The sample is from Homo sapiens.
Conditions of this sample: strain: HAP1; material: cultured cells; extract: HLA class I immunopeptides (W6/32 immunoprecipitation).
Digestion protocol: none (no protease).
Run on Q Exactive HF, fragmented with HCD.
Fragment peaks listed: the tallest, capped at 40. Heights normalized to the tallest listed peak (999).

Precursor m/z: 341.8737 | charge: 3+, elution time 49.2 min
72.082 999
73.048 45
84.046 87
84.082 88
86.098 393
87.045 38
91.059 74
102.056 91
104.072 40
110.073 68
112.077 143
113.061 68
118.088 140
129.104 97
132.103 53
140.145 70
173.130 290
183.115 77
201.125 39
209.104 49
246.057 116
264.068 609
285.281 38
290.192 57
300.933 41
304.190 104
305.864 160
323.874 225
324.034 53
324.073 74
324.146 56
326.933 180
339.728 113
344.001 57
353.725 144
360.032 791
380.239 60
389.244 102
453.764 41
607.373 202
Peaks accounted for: 72.082: imm. V, 84.046: imm. E-H2O, 86.098: imm. L/I, 102.056: imm. E, 110.073: imm. H, 118.088: y1, 173.130: a2, 183.115: b2-H2O, 201.125: b2, 304.190: b5++, 353.725: b6++, 380.239: b7-H2O++, 389.244: b7++, 453.764: b8++, 607.373: b5
Candidates:
  SILRHVAEV, firm
PTMs: none
Formula: C45H78N14O13
Matched intensity: 46%
Cleavages seen: 5 of 8
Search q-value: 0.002
Protein: Eukaryotic translation initiation factor 2 subunit 1 (EIF2S1, P05198)
Position in protein: 110-118
Protein's organism: Homo sapiens
Order not shown by the fragments: S1-I2, L3-H5